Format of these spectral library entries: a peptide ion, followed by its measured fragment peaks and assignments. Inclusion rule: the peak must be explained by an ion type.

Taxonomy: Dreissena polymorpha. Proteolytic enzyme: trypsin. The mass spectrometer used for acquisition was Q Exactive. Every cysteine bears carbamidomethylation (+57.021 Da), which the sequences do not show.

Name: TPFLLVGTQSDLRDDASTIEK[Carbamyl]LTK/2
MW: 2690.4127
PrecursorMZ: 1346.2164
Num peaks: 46
199.108 9 b2
245.128 16 internal-PF
248.161 21 y2
328.166 10 b3-18
346.176 39 b3
358.213 28 internal-PFL
361.243 30 y3
459.261 54 b4
471.294 18 internal-PFLL
515.319 8 y4-17
532.343 14 y4
544.352 17 a5
554.335 24 b5-18
570.365 12 internal-PFLLV
572.345 57 b5
627.384 5 internal-PFLLVG
643.415 5 a6
653.404 19 b6-18
661.384 16 y5
671.412 33 b6
728.438 8 b7
950.475 5 b18-18(2+)
1002.496 4 y18-17(2+)
1033.585 10 y9
1080.547 15 b20(2+)
1141.576 5 b11-18
1159.595 14 b11
1166.105 5 b21(2+)
1337.226 7 prec-18(2+)
1337.699 100 prec-17(2+)
1428.775 9 b13
1515.785 9 y13-17
1516.796 11 y13-17 M+1
1532.825 14 y13
1543.806 21 b14
1658.842 40 b15
1729.851 11 b16
1730.852 14 b16 M+1
1816.886 11 b17
1917.969 8 b18
2003.025 12 y18-18
2004.021 23 y18-17
2021.004 11 y18
2031.049 20 b19
2160.098 28 b20
2216.114 5 y20-17
Est. probability: 90%

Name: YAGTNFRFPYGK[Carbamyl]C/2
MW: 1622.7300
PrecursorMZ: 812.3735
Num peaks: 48
120.081 12 Imm-F
133.043 18 Imm-C(cam)
136.076 87 Imm-Y
159.077 3 internal-GT
179.049 100 y1
207.113 57 a2
229.129 10 internal-GK[Carbamyl]
233.129 9 internal-PY-28
235.107 30 b2
245.130 2 internal-FP
261.124 3 internal-PY
292.129 9 b3
318.144 3 internal-PYG
333.123 22 y2-17
350.149 6 y2
375.168 8 b4-18
390.145 10 y3-17
393.180 2 b4
407.170 3 y3
553.207 3 y4-17
650.261 8 y5-17
667.289 7 y5
782.391 2 a7
793.363 7 b7-17
797.334 3 y6-17
810.388 27 b7
814.350 2 y6
929.463 24 a8
953.429 9 y7-17
957.462 15 b8
970.462 8 y7
1036.510 3 b9-18
1054.512 8 b9
1100.507 12 y8-17
1117.519 3 y8
1189.579 27 a10
1200.558 3 b10-17
1214.548 15 y9-17
1217.567 16 b10
1231.566 9 y9
1257.579 3 b11-17
1274.592 20 b11
1315.575 3 y10-17
1372.608 19 y11-17
1389.649 12 y11
1428.682 4 b12-17
1443.652 8 y12-17
1445.694 3 b12
Est. probability: 90%